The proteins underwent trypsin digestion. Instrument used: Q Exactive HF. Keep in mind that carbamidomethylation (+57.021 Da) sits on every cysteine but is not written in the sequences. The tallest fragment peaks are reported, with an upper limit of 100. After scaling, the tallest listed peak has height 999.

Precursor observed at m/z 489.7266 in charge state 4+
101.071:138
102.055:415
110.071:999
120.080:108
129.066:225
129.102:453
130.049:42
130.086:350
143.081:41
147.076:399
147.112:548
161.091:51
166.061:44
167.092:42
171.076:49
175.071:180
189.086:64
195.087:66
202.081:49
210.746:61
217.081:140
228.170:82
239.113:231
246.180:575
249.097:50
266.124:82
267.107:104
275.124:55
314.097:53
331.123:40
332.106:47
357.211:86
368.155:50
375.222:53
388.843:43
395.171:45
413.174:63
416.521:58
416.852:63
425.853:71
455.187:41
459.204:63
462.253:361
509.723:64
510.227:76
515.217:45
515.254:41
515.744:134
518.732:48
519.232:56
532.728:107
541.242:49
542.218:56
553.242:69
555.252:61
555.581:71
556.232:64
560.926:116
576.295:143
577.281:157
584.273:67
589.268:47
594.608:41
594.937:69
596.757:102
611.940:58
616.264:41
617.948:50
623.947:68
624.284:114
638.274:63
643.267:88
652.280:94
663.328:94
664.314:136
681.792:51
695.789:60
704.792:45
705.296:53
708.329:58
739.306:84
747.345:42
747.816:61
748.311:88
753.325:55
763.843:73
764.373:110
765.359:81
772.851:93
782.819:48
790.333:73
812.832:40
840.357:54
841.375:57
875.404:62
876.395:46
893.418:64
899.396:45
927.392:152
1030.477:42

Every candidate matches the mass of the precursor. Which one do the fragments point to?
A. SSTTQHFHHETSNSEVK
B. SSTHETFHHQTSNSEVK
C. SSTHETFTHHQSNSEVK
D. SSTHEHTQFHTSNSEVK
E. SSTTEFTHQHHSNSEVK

B
How many b and y ions does each candidate match? 16 for A, 19 for B, 14 for C, 14 for D and 11 for E.

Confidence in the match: very strong
Interpreted peaks:
147.112: y1+
246.180: y2+
375.222: y3+
462.253: y4+
576.295: y5+
663.328: y6+
764.373: y7+
515.254: y9++
560.926: y14+++
594.608: y15+++
175.071: b2+
413.174: b4+
542.218: b5+
643.267: b6+
790.333: b7+
927.392: b8+
532.728: b9++
596.757: b10++
747.816: b13++
129.102: y1-H2O+
130.086: y1-NH3+
228.170: y2-H2O+
357.211: y3-H2O+
747.345: y7-NH3+
875.404: y8-NH3+
763.843: y13-NH3++
638.274: b11-H2O++
681.792: b12-H2O++
739.306: b13-NH3++
782.819: b14-NH3++
147.076: a2+
899.396: a8+
161.091: int(ST-CO)
171.076: int(ST-H2O)
189.086: int(ST)
202.081: int(SN)
217.081: int(SE)
239.113: int(TH)
249.097: int(HE-H2O)
266.124: int(HQ)
267.107: int(HE)
275.124: int(HH)
331.123: int(NSE)
368.155: int(THE)
455.187: int(STHE)
101.071: Q immonium
102.055: E immonium
110.071: H immonium
120.080: F immonium
594.937: y15+++ isotope